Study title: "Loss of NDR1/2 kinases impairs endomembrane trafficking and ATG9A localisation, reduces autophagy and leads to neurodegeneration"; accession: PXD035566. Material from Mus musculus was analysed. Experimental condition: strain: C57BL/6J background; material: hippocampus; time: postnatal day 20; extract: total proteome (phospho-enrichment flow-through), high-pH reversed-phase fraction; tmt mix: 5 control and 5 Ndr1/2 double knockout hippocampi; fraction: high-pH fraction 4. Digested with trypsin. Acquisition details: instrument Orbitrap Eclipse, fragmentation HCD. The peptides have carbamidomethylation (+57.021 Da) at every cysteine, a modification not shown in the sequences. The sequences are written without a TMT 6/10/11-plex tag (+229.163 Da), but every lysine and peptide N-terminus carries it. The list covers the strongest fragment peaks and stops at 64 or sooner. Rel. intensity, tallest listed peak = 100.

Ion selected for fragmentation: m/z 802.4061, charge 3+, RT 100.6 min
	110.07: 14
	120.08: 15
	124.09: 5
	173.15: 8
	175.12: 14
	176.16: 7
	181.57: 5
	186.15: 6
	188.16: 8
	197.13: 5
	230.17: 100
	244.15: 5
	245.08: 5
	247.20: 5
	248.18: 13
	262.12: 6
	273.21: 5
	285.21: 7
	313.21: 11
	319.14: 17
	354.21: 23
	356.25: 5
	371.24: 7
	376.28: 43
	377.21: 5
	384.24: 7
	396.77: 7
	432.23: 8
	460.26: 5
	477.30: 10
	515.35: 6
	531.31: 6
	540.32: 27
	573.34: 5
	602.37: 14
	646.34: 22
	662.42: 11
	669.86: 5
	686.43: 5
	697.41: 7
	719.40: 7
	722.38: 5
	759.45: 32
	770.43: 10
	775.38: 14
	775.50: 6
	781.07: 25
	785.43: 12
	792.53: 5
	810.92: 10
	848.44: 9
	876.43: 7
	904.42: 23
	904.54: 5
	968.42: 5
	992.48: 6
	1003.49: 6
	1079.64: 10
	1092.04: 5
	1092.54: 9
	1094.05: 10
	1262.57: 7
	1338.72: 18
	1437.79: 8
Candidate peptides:
* M(ox)AFDEEVGSDSAELFRK [0.90]
Calculated monoisotopic mass: 2404.1986 Da
Error: -0.9 ppm
Explained intensity: 54%
Bonds covered: 7 of 16
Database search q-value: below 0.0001
From protein: Myotubularin-related protein 5 (Sbf1, Q6ZPE2)
Protein positions: 993-1009
Marked peaks:
	110.07: 14 unassigned
	120.08: 15 immonium F
	124.09: 5 unassigned
	173.15: 8 unassigned
	175.12: 14 unassigned
	176.16: 7 unassigned
	181.57: 5 unassigned
	186.15: 6 unassigned
	188.16: 8 unassigned
	197.13: 5 unassigned
	230.17: 100 tag ion
	244.15: 5 unassigned
	245.08: 5 unassigned
	247.20: 5 unassigned
	248.18: 13 unassigned
	262.12: 6 unassigned
	273.21: 5 unassigned
	285.21: 7 unassigned
	313.21: 11 unassigned
	319.14: 17 unassigned
	354.21: 23 unassigned
	356.25: 5 unassigned
	371.24: 7 unassigned
	376.28: 43 y1
	377.21: 5 b1
	384.24: 7 b2-CH4SO
	396.77: 7 y4++
	432.23: 8 unassigned
	460.26: 5 unassigned
	477.30: 10 unassigned
	515.35: 6 y2-NH3
	531.31: 6 y7-H2O++
	540.32: 27 y7++
	573.34: 5 unassigned
	602.37: 14 unassigned
	646.34: 22 b4-CH4SO
	662.42: 11 y3-NH3
	669.86: 5 y10++
	686.43: 5 unassigned
	697.41: 7 unassigned
	719.40: 7 y11++
	722.38: 5 unassigned
	759.45: 32 unassigned
	770.43: 10 unassigned
	775.38: 14 b5-CH4SO
	775.50: 6 y4-NH3
	781.07: 25 precursor-CH4SO+++
	785.43: 12 unassigned
	792.53: 5 y4
	810.92: 10 unassigned
	848.44: 9 y13++
	876.43: 7 unassigned
	904.42: 23 b6-CH4SO
	904.54: 5 y5-NH3
	968.42: 5 b6
	992.48: 6 unassigned
	1003.49: 6 b7-CH4SO
	1079.64: 10 y7
	1092.04: 5 unassigned
	1092.54: 9 unassigned
	1094.05: 10 unassigned
	1262.57: 7 b10-CH4SO
	1338.72: 18 y10
	1437.79: 8 y11